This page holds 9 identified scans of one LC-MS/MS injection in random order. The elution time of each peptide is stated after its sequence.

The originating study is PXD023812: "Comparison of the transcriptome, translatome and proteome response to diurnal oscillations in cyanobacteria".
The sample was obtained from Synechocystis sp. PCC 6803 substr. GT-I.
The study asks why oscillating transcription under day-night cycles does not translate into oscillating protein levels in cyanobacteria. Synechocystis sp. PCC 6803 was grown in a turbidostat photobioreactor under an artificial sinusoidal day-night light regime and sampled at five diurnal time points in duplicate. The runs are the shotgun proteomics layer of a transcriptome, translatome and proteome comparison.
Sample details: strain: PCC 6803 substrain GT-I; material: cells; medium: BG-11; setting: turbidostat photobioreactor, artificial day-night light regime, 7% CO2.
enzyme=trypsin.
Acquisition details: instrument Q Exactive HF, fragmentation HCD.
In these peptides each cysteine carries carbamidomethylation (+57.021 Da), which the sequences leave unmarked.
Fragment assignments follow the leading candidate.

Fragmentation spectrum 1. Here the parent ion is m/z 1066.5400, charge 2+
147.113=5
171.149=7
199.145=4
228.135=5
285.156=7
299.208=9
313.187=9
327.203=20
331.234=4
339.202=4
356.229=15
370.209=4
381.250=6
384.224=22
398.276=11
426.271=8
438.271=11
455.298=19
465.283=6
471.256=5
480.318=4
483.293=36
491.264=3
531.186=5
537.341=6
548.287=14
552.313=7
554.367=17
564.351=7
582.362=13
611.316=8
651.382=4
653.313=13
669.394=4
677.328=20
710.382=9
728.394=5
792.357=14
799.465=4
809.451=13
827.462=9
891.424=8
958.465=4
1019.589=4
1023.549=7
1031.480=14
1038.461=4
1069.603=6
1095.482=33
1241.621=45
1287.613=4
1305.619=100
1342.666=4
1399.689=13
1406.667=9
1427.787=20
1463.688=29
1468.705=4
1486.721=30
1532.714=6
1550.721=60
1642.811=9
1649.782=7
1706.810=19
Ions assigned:
* 147.113 = y1 +K
* 331.234 = y3 +AI
* 491.264 = y4 +C
* 548.287 = y5 +G
* 677.328 = y6 +E
* 792.357 = y7 +D
* 891.424 = y8 +V
* 1038.461 = y9 +M(ox)
* 1095.482 = y10 +G
* 1305.619 = y12 +PI
* 653.313 = y12^2
* 1406.667 = y13 +T
* 1463.688 = y14 +G
* 1550.721 = y15 +S
* 1649.782 = y16 +V
* 1706.810 = y17 +G
* 199.145 = b2 +VV
* 313.187 = b4 +GG
* 426.271 = b5 +L
* 483.293 = b6 +G
* 582.362 = b7 +V
* 669.394 = b8 +S
* 827.462 = b10 +GT
* 1031.480 = y10-64
* 1241.621 = y12-64
* 1287.613 = y12-18
* 1342.666 = y13-64
* 1399.689 = y14-64
* 1486.721 = y15-64
* 1532.714 = y15-18
* 1642.811 = y17-64
* 958.465 = y20-18^2
* 465.283 = b6-18
* 564.351 = b7-18
* 651.382 = b8-18
* 809.451 = b10-18
* 1019.589 = b12-18
* 171.149 = a2
* 398.276 = a5
* 455.298 = a6
* 554.367 = a7
* 799.465 = a10
* 228.135 = internal GGL
* 285.156 = internal GGLG
* 327.203 = internal VGGL
Assignment: VVGGLGVSGTPIGM(ox)VDEGCAIK (prob. 0.99)
RT: 46.4 min

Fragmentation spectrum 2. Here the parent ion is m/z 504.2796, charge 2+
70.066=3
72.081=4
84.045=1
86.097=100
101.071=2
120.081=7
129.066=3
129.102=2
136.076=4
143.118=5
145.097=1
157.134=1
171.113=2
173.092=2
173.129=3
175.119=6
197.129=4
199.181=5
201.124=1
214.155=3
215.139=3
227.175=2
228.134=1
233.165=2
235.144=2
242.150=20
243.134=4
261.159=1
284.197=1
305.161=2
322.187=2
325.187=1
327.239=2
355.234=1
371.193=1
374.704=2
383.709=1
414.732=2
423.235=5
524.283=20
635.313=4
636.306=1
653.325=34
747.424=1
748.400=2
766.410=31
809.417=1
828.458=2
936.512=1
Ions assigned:
* 175.119 = y1 +R
* 322.187 = y2 +F
* 423.235 = y3 +T
* 524.283 = y4 +T
* 653.325 = y5 +E
* 766.410 = y6 +L
* 383.709 = y6^2
* 936.512 = y8 +GI
* 129.066 = b2 +AG
* 242.150 = b3 +I
* 355.234 = b4 +L
* 305.161 = y2-17
* 635.313 = y5-18
* 748.400 = y6-18
* 374.704 = y6-18^2
* 101.071 = a2
* 214.155 = a3
* 327.239 = a4
* 143.118 = internal GI-28
* 171.113 = internal GI
* 199.181 = internal IL-28
* 215.139 = internal LE-28
* 227.175 = internal IL
* 243.134 = internal LE
* 284.197 = internal GIL
* 84.045 = immonium E-18
* 86.097 = immonium L/I
* 120.081 = immonium F
Assignment: AGILETTFR (prob. 0.99)
RT: 41.1 min

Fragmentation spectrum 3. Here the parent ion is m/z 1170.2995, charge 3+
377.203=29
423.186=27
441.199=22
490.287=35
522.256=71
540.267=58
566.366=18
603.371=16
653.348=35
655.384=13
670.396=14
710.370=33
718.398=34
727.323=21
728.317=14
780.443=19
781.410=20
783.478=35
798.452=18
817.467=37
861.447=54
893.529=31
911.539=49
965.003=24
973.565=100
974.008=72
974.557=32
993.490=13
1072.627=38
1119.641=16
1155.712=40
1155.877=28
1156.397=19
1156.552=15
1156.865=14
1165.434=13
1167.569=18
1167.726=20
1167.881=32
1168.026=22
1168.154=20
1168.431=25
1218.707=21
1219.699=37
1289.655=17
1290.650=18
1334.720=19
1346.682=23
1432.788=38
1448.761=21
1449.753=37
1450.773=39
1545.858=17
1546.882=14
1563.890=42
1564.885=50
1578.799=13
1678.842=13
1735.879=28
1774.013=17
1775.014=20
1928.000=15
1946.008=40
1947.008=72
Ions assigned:
* 377.203 = y3 +TEK
* 490.287 = y4 +L
* 603.371 = y5 +I
* 718.398 = y6 +D
* 817.467 = y7 +V
* 973.565 = y9 +GV
* 1072.627 = y10 +V
* 1219.699 = y11 +F
* 1334.720 = y12 +D
* 1448.761 = y13 +N
* 1678.842 = y15 +TE
* 1735.879 = y16 +G
* 1946.008 = y18 +PI
* 441.199 = b4
* 540.267 = b5 +V
* 653.348 = b6 +L
* 710.370 = b7 +G
* 781.410 = b8 +A
* 1119.641 = b11 +KPL
* 1218.707 = b12 +V
* 1563.890 = b15 +MTL
* 1774.013 = b17 +PI
* 1928.000 = y18-18
* 965.003 = y18-17^2
* 423.186 = b4-18
* 522.256 = b5-18
* 1432.788 = b14-18
* 1545.858 = b15-18
* 655.384 = internal PLVMTL
* 1564.885 = b15+i
* 1775.014 = b17+i
* 1947.008 = y18+i
Assignment: (pyro)-QVETVLGAKPLVMTLPIGTENDFVGVVDILTEK (prob. 0.99)
RT: 83.3 min

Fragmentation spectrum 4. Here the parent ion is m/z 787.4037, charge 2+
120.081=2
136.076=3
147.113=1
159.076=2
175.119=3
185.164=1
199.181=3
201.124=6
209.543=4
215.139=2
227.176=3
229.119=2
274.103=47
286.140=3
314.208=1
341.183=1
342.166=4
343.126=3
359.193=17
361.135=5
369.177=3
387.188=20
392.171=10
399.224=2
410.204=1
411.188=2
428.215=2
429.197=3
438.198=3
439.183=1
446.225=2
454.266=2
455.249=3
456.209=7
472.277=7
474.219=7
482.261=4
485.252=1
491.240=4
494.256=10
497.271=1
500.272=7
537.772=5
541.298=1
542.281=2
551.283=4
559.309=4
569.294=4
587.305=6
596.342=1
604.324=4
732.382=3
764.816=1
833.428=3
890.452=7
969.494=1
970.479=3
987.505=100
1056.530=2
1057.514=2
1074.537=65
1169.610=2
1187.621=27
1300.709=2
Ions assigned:
* 175.119 = y1 +R
* 392.171 = y3 +GC
* 491.240 = y4 +V
* 604.324 = y5 +L
* 732.382 = y6 +Q
* 833.428 = y7 +T
* 890.452 = y8 +G
* 987.505 = y9 +P
* 494.256 = y9^2
* 1074.537 = y10 +S
* 537.772 = y10^2
* 1187.621 = y11 +L
* 1300.709 = y12 +I
* 159.076 = b2 +TG
* 274.103 = b3 +D
* 387.188 = b4 +I
* 500.272 = b5 +L
* 587.305 = b6 +S
* 970.479 = b10
* 969.494 = y9-18
* 485.252 = y9-18^2
* 1056.530 = y10-18
* 1057.514 = y10-17
* 1169.610 = y11-18
* 369.177 = b4-18
* 482.261 = b5-18
* 569.294 = b6-18
* 359.193 = a4
* 472.277 = a5
* 559.309 = a6
* 199.181 = internal IL-28
* 201.124 = internal LS
* 227.176 = internal IL
* 229.119 = internal DI
* 286.140 = internal GDI
* 314.208 = internal ILS
* 399.224 = internal GDIL
* 497.271 = internal PGTQL
* 596.342 = internal PGTQLV
Assignment: TGDILSPGTQLVGCR (prob. 0.99)
RT: 42.8 min

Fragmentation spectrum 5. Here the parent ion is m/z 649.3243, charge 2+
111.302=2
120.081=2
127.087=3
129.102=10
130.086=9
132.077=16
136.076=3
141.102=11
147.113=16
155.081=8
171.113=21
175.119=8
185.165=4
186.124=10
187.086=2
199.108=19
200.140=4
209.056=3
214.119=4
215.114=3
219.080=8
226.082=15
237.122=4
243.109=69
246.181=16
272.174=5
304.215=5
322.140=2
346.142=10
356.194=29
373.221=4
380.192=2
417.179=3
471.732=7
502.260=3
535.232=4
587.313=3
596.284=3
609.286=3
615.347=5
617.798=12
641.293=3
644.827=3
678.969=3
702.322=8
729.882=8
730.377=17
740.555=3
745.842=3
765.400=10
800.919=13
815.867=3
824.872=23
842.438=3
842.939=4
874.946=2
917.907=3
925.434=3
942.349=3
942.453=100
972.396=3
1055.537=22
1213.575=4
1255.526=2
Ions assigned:
* 175.119 = y1 +R
* 272.174 = y2 +P
* 373.221 = y3 +T
* 502.260 = y4 +E
* 615.347 = y5 +L
* 730.377 = y6 +D
* 942.453 = y8 +PD
* 471.732 = y8^2
* 1055.537 = y9 +L
* 243.109 = b2 +NQ
* 356.194 = b3 +L
* 925.434 = b8
* 226.082 = b2-17
* 215.114 = a2
* 171.113 = internal TP-28
* 199.108 = internal TP
Assignment: NQLPDDLETPR (prob. 0.99)
RT: 34.3 min

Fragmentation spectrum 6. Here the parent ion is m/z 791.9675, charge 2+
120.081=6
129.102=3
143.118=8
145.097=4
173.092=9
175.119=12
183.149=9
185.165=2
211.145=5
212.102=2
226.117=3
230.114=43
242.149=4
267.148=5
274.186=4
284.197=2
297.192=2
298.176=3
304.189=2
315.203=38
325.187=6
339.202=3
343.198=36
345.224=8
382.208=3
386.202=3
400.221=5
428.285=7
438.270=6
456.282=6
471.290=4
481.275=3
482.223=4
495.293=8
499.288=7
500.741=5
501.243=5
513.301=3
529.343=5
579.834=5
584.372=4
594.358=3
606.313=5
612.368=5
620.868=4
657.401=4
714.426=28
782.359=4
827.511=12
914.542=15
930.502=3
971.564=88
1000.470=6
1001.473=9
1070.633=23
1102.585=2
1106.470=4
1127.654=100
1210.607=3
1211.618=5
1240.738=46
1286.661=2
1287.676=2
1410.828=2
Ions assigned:
* 175.119 = y1 +R
* 274.186 = y2 +V
* 345.224 = y3 +A
* 529.343 = y5 +AI
* 657.401 = y6 +Q
* 714.426 = y7 +G
* 827.511 = y8 +I
* 914.542 = y9 +S
* 971.564 = y10 +G
* 1070.633 = y11 +V
* 1127.654 = y12 +G
* 1240.738 = y13 +I
* 620.868 = y13^2
* 173.092 = b2 +TA
* 230.114 = b3 +G
* 343.198 = b4 +I
* 456.282 = b5 +I
* 513.301 = b6 +G
* 612.368 = b7 +V
* 212.102 = b3-18
* 325.187 = b4-18
* 438.270 = b5-18
* 495.293 = b6-18
* 594.358 = b7-18
* 145.097 = a2
* 315.203 = a4
* 428.285 = a5
* 584.372 = a7
* 242.149 = internal AGI
* 284.197 = internal GII
* 386.202 = internal SIGQ
Assignment: TAGIIGVGSIGQAIAVR (prob. 0.99)
RT: 52.2 min

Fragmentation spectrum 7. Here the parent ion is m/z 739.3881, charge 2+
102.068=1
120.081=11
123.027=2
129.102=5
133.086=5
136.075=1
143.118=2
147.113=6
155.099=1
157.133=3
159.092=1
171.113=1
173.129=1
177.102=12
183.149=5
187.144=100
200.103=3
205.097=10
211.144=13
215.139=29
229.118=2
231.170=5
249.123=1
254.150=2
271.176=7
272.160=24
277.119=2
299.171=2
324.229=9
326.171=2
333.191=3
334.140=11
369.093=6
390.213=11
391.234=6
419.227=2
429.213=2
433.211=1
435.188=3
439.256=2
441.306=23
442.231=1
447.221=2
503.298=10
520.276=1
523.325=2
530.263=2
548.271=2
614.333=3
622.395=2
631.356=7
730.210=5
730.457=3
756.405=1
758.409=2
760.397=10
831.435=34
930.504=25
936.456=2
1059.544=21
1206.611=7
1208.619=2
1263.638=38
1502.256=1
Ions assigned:
* 147.113 = y1 +K
* 333.191 = y2 +W
* 390.213 = y3 +G
* 503.298 = y4 +L
* 631.356 = y5 +Q
* 760.397 = y6 +E
* 831.435 = y7 +A
* 930.504 = y8 +V
* 1059.544 = y9 +E
* 1206.611 = y10 +F
* 1263.638 = y11 +G
* 215.139 = b2 +TL
* 272.160 = b3 +G
* 419.227 = b4 +F
* 548.271 = b5 +E
* 129.102 = y1-18
* 614.333 = y5-17
* 254.150 = b3-18
* 530.263 = b5-18
* 187.144 = a2
* 391.234 = a4
* 520.276 = a5
* 143.118 = internal LG-28
* 171.113 = internal LG
* 177.102 = internal GF-28
* 205.097 = internal GF
* 229.118 = internal EV
* 249.123 = internal FE-28
* 277.119 = internal FE
* 299.171 = internal QLG
* 334.140 = internal GFE
* 433.211 = internal GFEV
* 442.231 = internal AEQL
* 447.221 = internal LGFE
* 120.081 = immonium F
* 159.092 = immonium W
Assignment: TLGFEVAEQLGWK (prob. 0.99)
RT: 57.2 min

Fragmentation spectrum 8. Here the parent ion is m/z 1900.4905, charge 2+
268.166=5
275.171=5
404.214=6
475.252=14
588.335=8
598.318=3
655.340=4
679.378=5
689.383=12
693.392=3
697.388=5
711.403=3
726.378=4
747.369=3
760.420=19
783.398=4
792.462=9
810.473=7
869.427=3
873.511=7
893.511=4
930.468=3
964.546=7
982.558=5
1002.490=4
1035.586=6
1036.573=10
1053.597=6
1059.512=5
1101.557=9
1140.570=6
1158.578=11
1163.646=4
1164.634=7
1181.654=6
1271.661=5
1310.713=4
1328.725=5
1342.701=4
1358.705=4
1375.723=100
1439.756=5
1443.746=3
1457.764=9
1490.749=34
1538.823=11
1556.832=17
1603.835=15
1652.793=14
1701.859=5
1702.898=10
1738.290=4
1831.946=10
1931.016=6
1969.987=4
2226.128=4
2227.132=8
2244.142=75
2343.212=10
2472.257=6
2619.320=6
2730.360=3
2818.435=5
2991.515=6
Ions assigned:
* 275.171 = y3 +GAK
* 404.214 = y4 +E
* 475.252 = y5 +A
* 588.335 = y6 +L
* 689.383 = y7 +T
* 760.420 = y8 +A
* 873.511 = y9 +I
* 1036.573 = y10 +Y
* 1164.634 = y11 +Q
* 1375.723 = y13 +PN
* 1490.749 = y14 +D
* 1603.835 = y15 +I
* 1702.898 = y16 +V
* 1831.946 = y17 +E
* 1931.016 = y18 +V
* 2244.142 = y21 +PSE
* 2343.212 = y22 +V
* 2472.257 = y23 +E
* 2619.320 = y24 +F
* 2818.435 = y26 +AQ
* 711.403 = b8
* 810.473 = b9 +V
* 982.558 = b11 +TA
* 1053.597 = b12 +A
* 1181.654 = b13 +Q
* 1328.725 = b14 +F
* 1457.764 = b15 +E
* 1556.832 = b16 +V
* 1358.705 = y13-17
* 2226.128 = y21-18
* 2227.132 = y21-17
* 2730.360 = y25-17
* 268.166 = b3-18
* 693.392 = b8-18
* 792.462 = b9-18
* 893.511 = b10-18
* 964.546 = b11-18
* 1035.586 = b12-18
* 1163.646 = b13-18
* 1310.713 = b14-18
* 1439.756 = b15-18
* 1538.823 = b16-18
Assignment: LTAIGPGTVTAAQFEVPSEVEVIDPNQYIATLAEGAK (prob. 0.99)
RT: 71.5 min

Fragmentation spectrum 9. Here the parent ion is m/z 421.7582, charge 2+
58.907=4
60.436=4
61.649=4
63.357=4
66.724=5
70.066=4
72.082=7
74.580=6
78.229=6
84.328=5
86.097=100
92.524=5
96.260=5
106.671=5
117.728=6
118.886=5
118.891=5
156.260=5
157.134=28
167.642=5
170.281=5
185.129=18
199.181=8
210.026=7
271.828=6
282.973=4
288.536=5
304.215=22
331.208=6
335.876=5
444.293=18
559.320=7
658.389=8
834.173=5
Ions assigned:
* 331.208 = y3 +GVR
* 444.293 = y4 +L
* 559.320 = y5 +D
* 658.389 = y6 +V
* 185.129 = b2 +LA
* 157.134 = a2
* 72.082 = immonium V
* 86.097 = immonium L/I
Assignment: LAVDLGVR (prob. 0.99)
RT: 38.6 min